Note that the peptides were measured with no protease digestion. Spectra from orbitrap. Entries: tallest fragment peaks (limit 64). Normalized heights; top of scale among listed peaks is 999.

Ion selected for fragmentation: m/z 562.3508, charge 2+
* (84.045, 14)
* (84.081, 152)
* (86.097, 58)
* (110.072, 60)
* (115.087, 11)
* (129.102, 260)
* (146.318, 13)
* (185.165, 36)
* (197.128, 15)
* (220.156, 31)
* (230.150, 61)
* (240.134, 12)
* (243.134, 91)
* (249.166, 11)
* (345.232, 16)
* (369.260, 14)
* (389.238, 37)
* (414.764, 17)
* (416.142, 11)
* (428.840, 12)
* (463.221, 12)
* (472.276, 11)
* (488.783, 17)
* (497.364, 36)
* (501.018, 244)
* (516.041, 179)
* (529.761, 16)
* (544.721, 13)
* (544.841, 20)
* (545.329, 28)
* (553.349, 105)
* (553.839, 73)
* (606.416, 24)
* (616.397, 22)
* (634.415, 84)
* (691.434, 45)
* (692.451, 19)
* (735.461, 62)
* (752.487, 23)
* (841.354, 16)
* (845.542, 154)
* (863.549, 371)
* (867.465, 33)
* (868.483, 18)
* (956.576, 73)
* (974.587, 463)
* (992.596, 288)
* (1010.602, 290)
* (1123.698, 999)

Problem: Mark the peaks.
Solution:
  389.24 y3+
  1010.60 y8+
  369.26 b3+
  634.42 b5+
  735.46 b6+
  863.55 b7+
  992.60 b8+
  243.13 y2-H2O+
  472.28 y4-H2O+
  616.40 b5-H2O+
  845.54 b7-H2O+
  974.59 b8-H2O+
  185.17 a2+
  606.42 a5+
  553.35 parent-H2O++
  553.84 parent-NH3++
  1123.70 parent+
  230.15 int TK
  84.05 imm(E-H2O)
  84.08 imm(K-NH3)
  86.10 imm(L/I)
  110.07 imm(H)

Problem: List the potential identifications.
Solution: LVRKHTKEL (99%)

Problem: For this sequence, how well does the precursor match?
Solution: The calculated m/z is 562.3509, so the error is -0.2 ppm.